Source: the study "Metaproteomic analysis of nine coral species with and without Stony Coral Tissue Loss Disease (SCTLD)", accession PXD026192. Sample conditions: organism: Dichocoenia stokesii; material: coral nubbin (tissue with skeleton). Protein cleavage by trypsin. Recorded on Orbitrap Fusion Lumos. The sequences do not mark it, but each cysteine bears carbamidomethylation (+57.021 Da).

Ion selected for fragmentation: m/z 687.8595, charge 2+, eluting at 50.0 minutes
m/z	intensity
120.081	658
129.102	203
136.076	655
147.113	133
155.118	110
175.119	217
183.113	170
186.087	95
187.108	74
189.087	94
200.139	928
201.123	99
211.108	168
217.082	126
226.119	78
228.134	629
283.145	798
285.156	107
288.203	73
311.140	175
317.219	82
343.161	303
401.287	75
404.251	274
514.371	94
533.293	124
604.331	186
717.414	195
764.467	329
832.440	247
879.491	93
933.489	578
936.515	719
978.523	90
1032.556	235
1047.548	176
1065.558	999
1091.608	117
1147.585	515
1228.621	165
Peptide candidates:
  DLNVTDLAESGLK, probability 0.99
PTMs: none
Calculated mass: 1373.7038 Da
Precursor mass error: +0.5 ppm
Annotated peaks: {"y1": 147.113, "y3": 317.219, "y4": 404.251, "y5": 533.293, "y6": 604.331, "y7": 717.414, "y8": 832.440, "y9": 933.489, "y10": 1032.556, "b3": 343.161, "y1-H2O": 129.102, "b2-H2O": 211.108, "a2": 201.123}